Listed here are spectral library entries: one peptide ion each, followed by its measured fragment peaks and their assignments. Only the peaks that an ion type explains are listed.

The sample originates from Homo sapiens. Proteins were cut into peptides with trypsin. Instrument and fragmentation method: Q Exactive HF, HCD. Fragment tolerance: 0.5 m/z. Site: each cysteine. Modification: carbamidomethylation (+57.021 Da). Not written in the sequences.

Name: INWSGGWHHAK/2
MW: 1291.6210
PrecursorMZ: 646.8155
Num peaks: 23
129.17 10 y1-H2O
130.08 25 y1-NH3
147.10 11 y1
159.13 94 Imm-W
200.10 15 a2 or y2-H2O
218.07 13 y2
228.15 48 b2
337.22 14 y3-H2O
355.20 48 y3
474.19 23 y4-H2O
492.27 26 y4
533.50 9 y9++
735.43 8 y6
792.32 45 y7
793.48 10 y7 isotope
861.39 8 y8-H2O
879.39 79 y8
880.42 16 y8 isotope
920.42 100 b8-H2O
921.46 27 b8-H2O isotope
1065.48 41 y9
1066.50 13 y9 isotope
1179.47 15 y10
Assignment confidence: 99%